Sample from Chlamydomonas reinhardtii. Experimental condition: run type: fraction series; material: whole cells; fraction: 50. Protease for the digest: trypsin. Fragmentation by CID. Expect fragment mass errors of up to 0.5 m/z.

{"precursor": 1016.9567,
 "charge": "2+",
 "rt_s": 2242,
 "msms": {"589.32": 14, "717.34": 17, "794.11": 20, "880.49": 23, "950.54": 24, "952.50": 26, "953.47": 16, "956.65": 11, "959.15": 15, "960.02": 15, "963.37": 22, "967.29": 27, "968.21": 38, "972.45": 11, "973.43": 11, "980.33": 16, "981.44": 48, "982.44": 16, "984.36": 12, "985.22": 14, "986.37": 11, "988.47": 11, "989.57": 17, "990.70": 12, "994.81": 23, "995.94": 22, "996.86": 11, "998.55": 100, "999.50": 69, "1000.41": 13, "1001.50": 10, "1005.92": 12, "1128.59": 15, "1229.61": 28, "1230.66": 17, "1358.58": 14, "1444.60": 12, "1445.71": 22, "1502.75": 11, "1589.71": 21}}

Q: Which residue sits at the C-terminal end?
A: Arginine (R)

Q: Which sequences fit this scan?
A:
1. ATEAASGSETFTYQAEVDR | 99%

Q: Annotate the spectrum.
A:
589.32 y(5)
717.34 y(6)
880.49 y(7)
981.44 y(8)
982.44 y(8) M+1
1128.59 y(9)
1229.61 y(10)
1230.66 y(10) M+1
1358.58 y(11)
1444.60 b(14)
1445.71 y(12)
1502.75 y(13)
1589.71 y(14)

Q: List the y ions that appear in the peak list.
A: y5, y6, y7, y8, y9, y10, y11, y12, y13 and y14.

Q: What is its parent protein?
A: Heat shock protein 90C (HSP90C, Q66T67), residues 73 to 91.

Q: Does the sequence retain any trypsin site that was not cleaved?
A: None present.